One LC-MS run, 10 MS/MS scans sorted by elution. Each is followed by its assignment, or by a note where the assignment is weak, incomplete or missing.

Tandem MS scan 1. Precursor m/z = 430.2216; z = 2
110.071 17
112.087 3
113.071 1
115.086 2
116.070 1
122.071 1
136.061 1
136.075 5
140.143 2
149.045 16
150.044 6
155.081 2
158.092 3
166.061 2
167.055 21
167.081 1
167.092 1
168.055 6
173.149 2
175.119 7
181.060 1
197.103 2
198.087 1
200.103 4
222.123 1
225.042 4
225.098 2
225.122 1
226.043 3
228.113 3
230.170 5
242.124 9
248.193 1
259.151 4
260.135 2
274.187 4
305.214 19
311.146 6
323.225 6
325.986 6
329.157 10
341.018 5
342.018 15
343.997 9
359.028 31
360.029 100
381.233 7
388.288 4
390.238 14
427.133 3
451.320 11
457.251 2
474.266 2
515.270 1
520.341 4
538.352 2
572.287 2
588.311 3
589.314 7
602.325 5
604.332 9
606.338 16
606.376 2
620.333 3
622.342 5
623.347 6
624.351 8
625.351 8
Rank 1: not identified

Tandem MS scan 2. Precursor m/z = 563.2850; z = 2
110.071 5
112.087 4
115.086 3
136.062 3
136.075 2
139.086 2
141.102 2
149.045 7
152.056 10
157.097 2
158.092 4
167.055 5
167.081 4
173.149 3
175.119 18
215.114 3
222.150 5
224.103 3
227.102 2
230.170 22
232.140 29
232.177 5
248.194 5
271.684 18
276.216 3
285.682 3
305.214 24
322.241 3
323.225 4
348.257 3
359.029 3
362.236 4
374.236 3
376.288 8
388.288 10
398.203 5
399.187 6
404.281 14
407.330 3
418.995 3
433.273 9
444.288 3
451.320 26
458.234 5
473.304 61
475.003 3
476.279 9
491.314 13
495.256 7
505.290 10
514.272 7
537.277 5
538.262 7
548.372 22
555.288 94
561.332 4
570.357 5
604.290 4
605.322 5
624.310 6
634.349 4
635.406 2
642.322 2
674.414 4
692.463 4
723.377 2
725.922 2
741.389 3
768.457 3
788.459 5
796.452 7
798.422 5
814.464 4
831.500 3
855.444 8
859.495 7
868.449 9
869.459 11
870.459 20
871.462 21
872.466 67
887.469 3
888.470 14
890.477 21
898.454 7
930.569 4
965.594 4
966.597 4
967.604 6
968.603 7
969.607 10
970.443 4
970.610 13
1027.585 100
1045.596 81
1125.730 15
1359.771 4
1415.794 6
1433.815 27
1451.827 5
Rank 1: [+304.2071]-VS[+79.9663]PPEGR
Estimated probability: 85%
Alternatives: another sequence or form 15%
Annotated peaks:
* 112.087 = imm R-NH3
* 158.092 = y1-NH3
* 175.119 = y1
* 215.114 = y2-NH3
* 232.140 = y2
* 305.214 = intact tag
* 376.288 = a1
* 404.281 = b1
* 458.234 = y4
* 473.304 = b2-H3PO4
* 537.277 = y5-H2O
* 538.262 = y5-NH3
* 555.288 = y5
* 570.357 = b3-H3PO4
* 624.310 = y6-H3PO4
* 796.452 = b5-H3PO4

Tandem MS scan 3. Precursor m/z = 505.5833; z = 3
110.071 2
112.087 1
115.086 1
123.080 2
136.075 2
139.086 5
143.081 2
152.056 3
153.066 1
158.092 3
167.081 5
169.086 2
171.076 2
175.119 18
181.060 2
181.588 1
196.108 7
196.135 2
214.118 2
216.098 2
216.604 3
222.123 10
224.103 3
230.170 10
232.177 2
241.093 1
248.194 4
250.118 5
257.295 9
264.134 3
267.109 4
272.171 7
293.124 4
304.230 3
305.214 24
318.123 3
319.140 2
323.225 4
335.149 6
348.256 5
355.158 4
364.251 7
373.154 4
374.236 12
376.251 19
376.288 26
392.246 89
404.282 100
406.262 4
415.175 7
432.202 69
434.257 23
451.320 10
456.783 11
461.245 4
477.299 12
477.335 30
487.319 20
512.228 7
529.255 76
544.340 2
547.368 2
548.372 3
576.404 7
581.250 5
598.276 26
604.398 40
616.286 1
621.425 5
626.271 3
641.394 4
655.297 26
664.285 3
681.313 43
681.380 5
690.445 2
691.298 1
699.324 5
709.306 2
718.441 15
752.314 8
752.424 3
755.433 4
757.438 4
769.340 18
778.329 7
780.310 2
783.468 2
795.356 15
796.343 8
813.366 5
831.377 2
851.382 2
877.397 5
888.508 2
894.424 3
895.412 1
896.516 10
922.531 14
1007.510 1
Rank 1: [+304.2071]-SIVNTS[+79.9663]PPC[+57.0215]R
Estimated probability: 85%
Alternatives: [+304.2071]-SIVNT[+79.9663]SPPC[+57.0215]R 10%
Too few site-determining ions to place the modification firmly.
Annotated peaks, taking the likeliest candidate:
* 112.087 = imm R-NH3
* 158.092 = y1-NH3
* 175.119 = y1
* 214.118 = int(VN)
* 216.098 = int(NT)
* 216.604 = y3^2+
* 305.214 = intact tag
* 318.123 = y2-NH3
* 335.149 = y2
* 364.251 = a1
* 392.246 = b1
* 415.175 = y3-NH3
* 432.202 = y3
* 477.335 = a2
* 487.319 = b2-H2O
* 512.228 = y4-NH3
* 529.255 = y4
* 576.404 = a3
* 598.276 = y5-H3PO4
* 604.398 = b3
* 690.445 = a4
* 699.324 = y6-H3PO4
* 718.441 = b4
* 813.366 = y7-H3PO4
* 888.508 = b6-H3PO4

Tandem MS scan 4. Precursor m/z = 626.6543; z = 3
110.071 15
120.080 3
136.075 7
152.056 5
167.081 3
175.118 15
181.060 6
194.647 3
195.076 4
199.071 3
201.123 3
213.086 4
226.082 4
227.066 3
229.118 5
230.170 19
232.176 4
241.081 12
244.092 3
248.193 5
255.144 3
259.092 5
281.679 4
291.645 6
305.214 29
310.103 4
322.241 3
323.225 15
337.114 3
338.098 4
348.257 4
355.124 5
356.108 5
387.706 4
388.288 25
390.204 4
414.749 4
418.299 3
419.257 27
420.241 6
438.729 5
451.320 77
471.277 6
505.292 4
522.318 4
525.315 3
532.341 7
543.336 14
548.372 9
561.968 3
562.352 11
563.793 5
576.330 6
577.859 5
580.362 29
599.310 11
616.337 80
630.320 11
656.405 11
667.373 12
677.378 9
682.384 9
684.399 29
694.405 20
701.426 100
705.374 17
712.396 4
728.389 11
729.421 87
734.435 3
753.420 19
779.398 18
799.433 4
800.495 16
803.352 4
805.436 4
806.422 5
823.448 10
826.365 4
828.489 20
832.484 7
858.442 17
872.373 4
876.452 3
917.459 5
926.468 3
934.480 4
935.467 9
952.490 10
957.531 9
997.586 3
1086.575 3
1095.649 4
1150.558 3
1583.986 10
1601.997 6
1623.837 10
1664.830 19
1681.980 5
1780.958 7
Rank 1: [+304.2071]-NQS[+79.9663]LVEENEK[+304.2071]
Estimated probability: 99%
Annotated peaks:
* 281.679 = y2-H2O^2+
* 305.214 = intact tag
* 419.257 = b1
* 451.320 = y1
* 562.352 = y2-H2O
* 580.362 = y2
* 616.337 = b3-H3PO4
* 677.378 = y3-NH3
* 694.405 = y3
* 729.421 = b4-H3PO4
* 805.436 = y4-H2O
* 806.422 = y4-NH3
* 823.448 = y4
* 828.489 = b5-H3PO4
* 926.468 = b5
* 934.480 = y5-H2O
* 935.467 = y5-NH3
* 952.490 = y5
* 957.531 = b6-H3PO4
* 1086.575 = b7-H3PO4

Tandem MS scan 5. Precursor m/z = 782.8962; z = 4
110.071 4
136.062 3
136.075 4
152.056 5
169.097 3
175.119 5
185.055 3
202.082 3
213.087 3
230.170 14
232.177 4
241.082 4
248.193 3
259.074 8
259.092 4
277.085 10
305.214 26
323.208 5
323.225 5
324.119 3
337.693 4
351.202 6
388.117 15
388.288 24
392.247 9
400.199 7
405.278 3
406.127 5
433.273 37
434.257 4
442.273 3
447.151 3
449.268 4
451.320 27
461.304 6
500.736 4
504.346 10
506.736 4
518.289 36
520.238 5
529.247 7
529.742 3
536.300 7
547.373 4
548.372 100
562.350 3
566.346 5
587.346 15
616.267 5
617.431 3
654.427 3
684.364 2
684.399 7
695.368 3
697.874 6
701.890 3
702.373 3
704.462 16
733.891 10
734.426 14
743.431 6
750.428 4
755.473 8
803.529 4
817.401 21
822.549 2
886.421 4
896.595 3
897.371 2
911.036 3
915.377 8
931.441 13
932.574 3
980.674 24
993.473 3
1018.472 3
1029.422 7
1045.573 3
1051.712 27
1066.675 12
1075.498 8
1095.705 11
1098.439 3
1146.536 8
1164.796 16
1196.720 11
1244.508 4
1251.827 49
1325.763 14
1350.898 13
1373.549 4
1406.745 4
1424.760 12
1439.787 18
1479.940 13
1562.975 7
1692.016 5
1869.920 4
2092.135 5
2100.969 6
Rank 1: [+304.2071]-SGS[+79.9663]PSDNSGAEEM[+15.9949]EVSLAK[+304.2071]PK[+304.2071]
Estimated probability: 95%
Annotated peaks:
* 202.082 = int(NS)
* 241.082 = int(EE-H2O)
* 259.074 = int(EM[+15.9949]-H2O)
* 259.092 = int(EE)
* 277.085 = int(EM[+15.9949])
* 305.214 = intact tag
* 388.117 = int(EEM[+15.9949]-H2O)
* 392.247 = b1
* 406.127 = int(EEM[+15.9949])
* 449.268 = b2
* 451.320 = y1
* 504.346 = int(AK[+304.2071])
* 518.289 = b3-H3PO4
* 548.372 = y2
* 616.267 = b3
* 617.431 = int(LAK[+304.2071])
* 702.373 = b5-H3PO4
* 704.462 = int(SLAK[+304.2071])
* 817.401 = b6-H3PO4
* 897.371 = b6-H2O
* 915.377 = b6
* 931.441 = b7-H3PO4
* 980.674 = y3
* 1018.472 = b8-H3PO4
* 1029.422 = b7
* 1051.712 = y4
* 1075.498 = b9-H3PO4
* 1098.439 = b8-H2O
* 1146.536 = b10-H3PO4
* 1164.796 = y5
* 1244.508 = b10
* 1251.827 = y6
* 1350.898 = y7
* 1373.549 = b11
* 1479.940 = y8
* 1562.975 = y9-CH4SO
* 1692.016 = y10-CH4SO

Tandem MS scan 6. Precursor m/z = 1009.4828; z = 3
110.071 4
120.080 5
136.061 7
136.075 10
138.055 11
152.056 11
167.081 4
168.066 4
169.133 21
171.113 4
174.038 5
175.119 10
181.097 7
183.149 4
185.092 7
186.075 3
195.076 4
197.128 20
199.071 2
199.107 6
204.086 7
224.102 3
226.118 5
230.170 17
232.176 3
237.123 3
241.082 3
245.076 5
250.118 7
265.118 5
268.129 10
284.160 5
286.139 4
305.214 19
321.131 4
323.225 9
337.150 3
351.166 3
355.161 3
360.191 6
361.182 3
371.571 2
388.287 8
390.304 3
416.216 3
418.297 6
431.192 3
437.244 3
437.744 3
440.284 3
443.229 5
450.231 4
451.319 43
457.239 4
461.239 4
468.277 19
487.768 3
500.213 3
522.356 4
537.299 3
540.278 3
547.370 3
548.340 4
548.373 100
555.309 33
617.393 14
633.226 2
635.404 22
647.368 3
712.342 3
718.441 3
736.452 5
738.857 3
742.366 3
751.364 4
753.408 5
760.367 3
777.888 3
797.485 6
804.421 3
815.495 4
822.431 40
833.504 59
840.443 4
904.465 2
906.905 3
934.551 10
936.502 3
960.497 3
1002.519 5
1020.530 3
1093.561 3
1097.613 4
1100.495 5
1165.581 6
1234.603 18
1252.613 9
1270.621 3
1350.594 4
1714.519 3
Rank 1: [+304.2071]-YSPTS[+79.9663]PTYSPTS[+79.9663]PVYTPTSPK[+304.2071]
Estimated probability: 40%
Alternatives: [+304.2071]-YSPTS[+79.9663]PTYS[+79.9663]PTSPVYTPTSPK[+304.2071] 30%; [+304.2071]-YSPTSPT[+79.9663]YSPTS[+79.9663]PVYTPTSPK[+304.2071] 5%; [+304.2071]-YSPTS[+79.9663]PTYSPT[+79.9663]SPVYTPTSPK[+304.2071] 5%; another sequence or form 20%
Too few site-determining ions to place the modification firmly.
Annotated peaks, taking the likeliest candidate:
* 136.075 = imm Y
* 167.081 = int(SP-H2O)
* 169.133 = int(PV-CO)
* 171.113 = int(PT-CO)
* 181.097 = int(PT-H2O)
* 185.092 = int(SP)
* 197.128 = int(PV)
* 199.107 = int(PT)
* 237.123 = int(TY-CO)
* 265.118 = int(TY)
* 268.129 = int(SPT-H2O)
* 286.139 = int(SPT)
* 305.214 = intact tag
* 360.191 = int(PVY)
* 440.284 = a1
* 451.319 = y1
* 461.239 = int(PVYT)
* 468.277 = b1
* 537.299 = b2-H2O
* 548.373 = y2
* 555.309 = b2
* 617.393 = y3-H2O
* 635.404 = y3
* 647.368 = y9^2+
* 718.441 = y4-H2O
* 736.452 = y4
* 753.408 = b4
* 815.495 = y5-H2O
* 822.431 = b5-H3PO4
* 833.504 = y5
* 934.551 = y6
* 1020.530 = b7-H3PO4
* 1097.613 = y7
* 1100.495 = b7-H2O
* 1270.621 = b9-H3PO4
* 1350.594 = b9-H2O

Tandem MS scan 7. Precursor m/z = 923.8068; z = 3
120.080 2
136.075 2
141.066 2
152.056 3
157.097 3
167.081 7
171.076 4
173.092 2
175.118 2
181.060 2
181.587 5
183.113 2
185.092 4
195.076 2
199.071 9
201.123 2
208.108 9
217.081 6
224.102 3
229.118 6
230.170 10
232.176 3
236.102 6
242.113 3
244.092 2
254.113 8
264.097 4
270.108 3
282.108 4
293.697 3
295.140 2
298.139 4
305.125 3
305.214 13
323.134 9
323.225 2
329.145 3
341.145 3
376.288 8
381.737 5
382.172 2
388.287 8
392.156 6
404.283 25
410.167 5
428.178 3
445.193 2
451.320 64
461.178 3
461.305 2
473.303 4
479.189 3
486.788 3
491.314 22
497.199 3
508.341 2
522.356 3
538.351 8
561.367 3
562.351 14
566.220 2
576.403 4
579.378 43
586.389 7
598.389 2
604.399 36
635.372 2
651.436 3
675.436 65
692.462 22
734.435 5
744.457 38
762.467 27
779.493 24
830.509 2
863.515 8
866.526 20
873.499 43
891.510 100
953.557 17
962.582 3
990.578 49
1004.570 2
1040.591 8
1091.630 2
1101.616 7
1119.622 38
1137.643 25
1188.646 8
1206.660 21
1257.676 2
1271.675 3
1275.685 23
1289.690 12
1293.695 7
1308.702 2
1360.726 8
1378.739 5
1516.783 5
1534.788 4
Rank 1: [+304.2071]-VSIASEVESTASS[+79.9663]PSSSSLQK[+304.2071]
Estimated probability: 85%
Alternatives: [+304.2071]-VSIASEVESTAS[+79.9663]SPSSSSLQK[+304.2071] 15%
Too few site-determining ions to place the modification firmly.
Annotated peaks, taking the likeliest candidate:
* 157.097 = int(PS-CO)
* 167.081 = int(PS-H2O)
* 173.092 = int(TA)
* 183.113 = int(SI-H2O)
* 185.092 = int(PS)
* 199.071 = int(SE-H2O)
* 201.123 = int(SI)
* 217.081 = int(SE)
* 229.118 = int(EV)
* 305.214 = intact tag
* 376.288 = a1
* 381.737 = y4-NH3^2+
* 404.283 = b1
* 445.193 = int(SEVE)
* 451.320 = y1
* 473.303 = b2-H2O
* 491.314 = b2
* 561.367 = y2-H2O
* 562.351 = y2-NH3
* 576.403 = a3
* 579.378 = y2
* 586.389 = b3-H2O
* 604.399 = b3
* 675.436 = b4
* 692.462 = y3
* 744.457 = b5-H2O
* 762.467 = b5
* 779.493 = y4
* 863.515 = a6
* 866.526 = y5
* 873.499 = b6-H2O
* 891.510 = b6
* 953.557 = y6
* 962.582 = a7
* 990.578 = b7
* 1040.591 = y7
* 1091.630 = a8
* 1101.616 = b8-H2O
* 1119.622 = b8
* 1137.643 = y8
* 1188.646 = b9-H2O
* 1206.660 = b9
* 1289.690 = b10-H2O
* 1293.695 = y10-H3PO4
* 1360.726 = b11-H2O
* 1378.739 = b11
* 1534.788 = b13-H3PO4

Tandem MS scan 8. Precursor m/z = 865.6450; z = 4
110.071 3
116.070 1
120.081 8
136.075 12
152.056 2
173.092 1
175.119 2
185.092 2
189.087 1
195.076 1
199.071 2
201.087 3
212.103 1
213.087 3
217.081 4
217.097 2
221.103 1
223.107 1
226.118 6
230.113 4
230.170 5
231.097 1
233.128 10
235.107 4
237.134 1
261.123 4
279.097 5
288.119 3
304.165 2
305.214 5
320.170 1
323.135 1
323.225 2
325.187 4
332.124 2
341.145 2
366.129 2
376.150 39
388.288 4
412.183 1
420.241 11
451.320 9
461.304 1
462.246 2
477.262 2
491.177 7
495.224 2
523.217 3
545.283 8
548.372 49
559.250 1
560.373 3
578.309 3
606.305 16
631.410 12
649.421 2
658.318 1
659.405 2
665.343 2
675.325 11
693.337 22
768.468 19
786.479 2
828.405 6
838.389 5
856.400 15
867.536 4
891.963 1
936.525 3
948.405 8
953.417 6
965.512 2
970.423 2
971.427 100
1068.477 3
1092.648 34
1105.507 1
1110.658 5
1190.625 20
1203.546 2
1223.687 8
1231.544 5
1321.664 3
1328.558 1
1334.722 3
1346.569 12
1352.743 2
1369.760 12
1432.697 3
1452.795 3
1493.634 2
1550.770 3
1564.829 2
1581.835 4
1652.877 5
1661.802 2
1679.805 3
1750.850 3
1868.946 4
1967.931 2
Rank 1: [+304.2071]-DGESYDPYDFSEAETQMPQVHT[+79.9663]PK[+304.2071]
Estimated probability: 99%
Annotated peaks:
* 110.071 = imm H
* 120.081 = imm F
* 136.075 = imm Y
* 173.092 = int(EA-CO)
* 185.092 = int(DP-CO)
* 189.087 = int(ES-CO)
* 199.071 = int(ES-H2O)
* 201.087 = int(EA)
* 212.103 = int(TQ-H2O)
* 213.087 = int(DP)
* 217.081 = int(ES)
* 217.097 = int(FS-H2O)
* 226.118 = int(PQ)
* 230.113 = int(TQ)
* 231.097 = int(ET)
* 233.128 = int(PY-CO)
* 235.107 = int(FS)
* 237.134 = int(VH)
* 261.123 = int(PY)
* 279.097 = int(YD)
* 288.119 = int(SEA)
* 305.214 = intact tag
* 325.187 = int(PQV)
* 366.129 = int(SYD)
* 376.150 = int(YDP)
* 420.241 = b1
* 451.320 = y1
* 462.246 = int(PQVH)
* 477.262 = b2
* 491.177 = int(DPYD)
* 523.217 = int(PYDF)
* 548.372 = y2
* 578.309 = a3
* 606.305 = b3
* 631.410 = y3-H3PO4
* 665.343 = a4
* 675.325 = b4-H2O
* 693.337 = b4
* 768.468 = y4-H3PO4
* 828.405 = a5
* 838.389 = b5-H2O
* 856.400 = b5
* 867.536 = y5-H3PO4
* 953.417 = b6-H2O
* 965.512 = y5
* 971.427 = b6
* 1068.477 = b7
* 1092.648 = y7-H3PO4
* 1190.625 = y7
* 1203.546 = a8
* 1223.687 = y8-H3PO4
* 1231.544 = b8
* 1321.664 = y8
* 1328.558 = b9-H2O
* 1346.569 = b9
* 1432.697 = y9-NH3
* 1452.795 = y10-H3PO4
* 1493.634 = b10
* 1550.770 = y10
* 1581.835 = y11-H3PO4
* 1652.877 = y12-H3PO4
* 1661.802 = y11-H2O
* 1679.805 = y11
* 1750.850 = y12
* 1868.946 = y14-H3PO4

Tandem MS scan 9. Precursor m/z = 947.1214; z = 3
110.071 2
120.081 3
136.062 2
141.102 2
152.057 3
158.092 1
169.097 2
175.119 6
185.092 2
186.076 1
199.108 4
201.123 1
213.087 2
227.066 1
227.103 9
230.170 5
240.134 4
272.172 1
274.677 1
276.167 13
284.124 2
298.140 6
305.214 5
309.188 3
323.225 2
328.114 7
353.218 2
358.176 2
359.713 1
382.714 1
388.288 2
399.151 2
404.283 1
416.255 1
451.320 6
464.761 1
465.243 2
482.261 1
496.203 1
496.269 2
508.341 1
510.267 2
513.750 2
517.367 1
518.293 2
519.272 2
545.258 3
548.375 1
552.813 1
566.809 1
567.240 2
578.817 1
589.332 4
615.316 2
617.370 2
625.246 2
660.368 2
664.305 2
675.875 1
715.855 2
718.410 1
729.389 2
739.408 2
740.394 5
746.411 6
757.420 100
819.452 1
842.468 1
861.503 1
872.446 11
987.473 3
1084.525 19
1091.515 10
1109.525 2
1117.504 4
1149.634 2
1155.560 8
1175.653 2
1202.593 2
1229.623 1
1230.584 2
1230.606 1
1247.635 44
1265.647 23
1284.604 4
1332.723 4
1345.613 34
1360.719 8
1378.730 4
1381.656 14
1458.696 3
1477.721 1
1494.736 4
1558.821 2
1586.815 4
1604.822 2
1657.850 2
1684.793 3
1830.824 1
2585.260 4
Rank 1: [+304.2071]-SRS[+79.9663]ELC[+57.0215]LDLPEAPDDPAALETR
Estimated probability: 85%
Alternatives: [+304.2071]-S[+79.9663]RSELC[+57.0215]LDLPEAPDDPAALETR 10%
Too few site-determining ions to place the modification firmly.
Annotated peaks, taking the likeliest candidate:
* 141.102 = int(AP-CO)
* 158.092 = y1-NH3
* 169.097 = int(AP)
* 175.119 = y1
* 185.092 = int(PD-CO)
* 199.108 = int(PE-CO)
* 213.087 = int(PD)
* 227.103 = int(PE)
* 240.134 = int(PAA)
* 274.677 = b2^2+
* 276.167 = y2
* 284.124 = int(APD)
* 298.140 = int(PEA)
* 305.214 = intact tag
* 309.188 = b3-H3PO4^2+
* 328.114 = int(PDD)
* 353.218 = int(PAAL)
* 358.176 = b3^2+
* 399.151 = int(APDD)
* 482.261 = int(PAALE)
* 496.203 = int(PDDPA)
* 510.267 = b6-H3PO4^2+
* 518.293 = y4
* 566.809 = b7-H3PO4^2+
* 567.240 = int(PDDPAA)
* 589.332 = y5
* 617.370 = b3-H3PO4
* 625.246 = int(PEAPDD)
* 660.368 = y6
* 664.305 = b8-H2O^2+
* 729.389 = b10-H3PO4^2+
* 739.408 = y7-H2O
* 740.394 = y7-NH3
* 746.411 = b4-H3PO4
* 757.420 = y7
* 872.446 = y8
* 987.473 = y9
* 1084.525 = y10
* 1117.504 = b6
* 1155.560 = y11
* 1202.593 = a7
* 1230.584 = b7
* 1247.635 = b8-H3PO4
* 1284.604 = y12
* 1345.613 = b8
* 1360.719 = b9-H3PO4
* 1381.656 = y13
* 1458.696 = b9
* 1477.721 = y14-NH3
* 1494.736 = y14
* 1586.815 = b11-H3PO4
* 1657.850 = b12-H3PO4
* 1684.793 = b11

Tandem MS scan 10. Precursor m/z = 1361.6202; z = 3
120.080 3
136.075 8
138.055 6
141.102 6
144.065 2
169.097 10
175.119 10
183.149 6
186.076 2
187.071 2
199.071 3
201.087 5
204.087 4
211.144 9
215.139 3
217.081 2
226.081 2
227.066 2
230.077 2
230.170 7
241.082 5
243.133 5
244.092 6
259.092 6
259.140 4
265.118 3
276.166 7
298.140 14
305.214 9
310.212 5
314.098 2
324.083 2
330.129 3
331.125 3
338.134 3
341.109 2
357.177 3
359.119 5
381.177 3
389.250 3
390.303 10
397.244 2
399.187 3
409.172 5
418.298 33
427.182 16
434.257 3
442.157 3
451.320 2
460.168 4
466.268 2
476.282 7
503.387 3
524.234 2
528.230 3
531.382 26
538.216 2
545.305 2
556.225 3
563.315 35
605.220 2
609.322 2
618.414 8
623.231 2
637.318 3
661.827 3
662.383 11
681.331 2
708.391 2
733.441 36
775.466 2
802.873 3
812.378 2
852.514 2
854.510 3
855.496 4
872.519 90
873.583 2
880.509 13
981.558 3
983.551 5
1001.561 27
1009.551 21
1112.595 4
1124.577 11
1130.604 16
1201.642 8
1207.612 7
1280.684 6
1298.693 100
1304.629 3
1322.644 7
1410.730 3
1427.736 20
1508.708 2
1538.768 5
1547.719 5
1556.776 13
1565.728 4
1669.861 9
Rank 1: [+304.2071]-LISDFEDT[+79.9663]DGEGGAYTDNELEEPAEEPLVSSITR
Estimated probability: 98%
Annotated peaks:
* 120.080 = imm F
* 136.075 = imm Y
* 141.102 = int(PA-CO)
* 169.097 = int(PA)
* 175.119 = y1
* 183.149 = int(PL-CO)
* 187.071 = int(GE)
* 199.071 = int(TD-H2O)
* 201.087 = int(AE)
* 211.144 = int(PL)
* 215.139 = int(IT)
* 217.081 = int(TD)
* 226.081 = int(NE-H2O)
* 230.077 = int(DN)
* 241.082 = int(EE-H2O)
* 243.133 = int(EL)
* 244.092 = int(NE)
* 259.092 = int(EE)
* 259.140 = y2-NH3
* 265.118 = int(YT)
* 276.166 = y2
* 298.140 = int(EPA)
* 305.214 = intact tag
* 310.212 = int(PLV)
* 330.129 = int(AEE)
* 331.125 = int(TDN)
* 341.109 = int(DNE-H2O)
* 357.177 = int(NEL)
* 359.119 = int(DNE)
* 389.250 = y3
* 390.303 = a1
* 397.244 = int(PLVS)
* 418.298 = b1
* 427.182 = int(EEPA)
* 460.168 = int(TDNE)
* 476.282 = y4
* 503.387 = a2
* 524.234 = int(PAEEP)
* 531.382 = b2
* 545.305 = y5-H2O
* 563.315 = y5
* 618.414 = b3
* 637.318 = int(PAEEPL)
* 662.383 = y6
* 733.441 = b4
* 775.466 = y7
* 852.514 = a5
* 854.510 = y8-H2O
* 855.496 = y8-NH3
* 872.519 = y8
* 880.509 = b5
* 981.558 = a6
* 983.551 = y9-H2O
* 1001.561 = y9
* 1009.551 = b6
* 1112.595 = y10-H2O
* 1124.577 = b7
* 1130.604 = y10
* 1201.642 = y11
* 1207.612 = b8-H3PO4
* 1280.684 = y12-H2O
* 1298.693 = y12
* 1322.644 = b9-H3PO4
* 1427.736 = y13
* 1508.708 = b11-H3PO4
* 1538.768 = y14-H2O
* 1556.776 = y14
* 1565.728 = b12-H3PO4
* 1669.861 = y15

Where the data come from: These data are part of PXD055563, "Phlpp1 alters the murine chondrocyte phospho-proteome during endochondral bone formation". Sample from Mus musculus. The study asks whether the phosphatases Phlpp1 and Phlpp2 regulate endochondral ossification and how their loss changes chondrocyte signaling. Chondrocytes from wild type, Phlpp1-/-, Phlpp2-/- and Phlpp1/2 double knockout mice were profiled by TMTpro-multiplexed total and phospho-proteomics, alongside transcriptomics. The protein sample was treated with trypsin for digestion. Spectra were acquired on Orbitrap Fusion Lumos.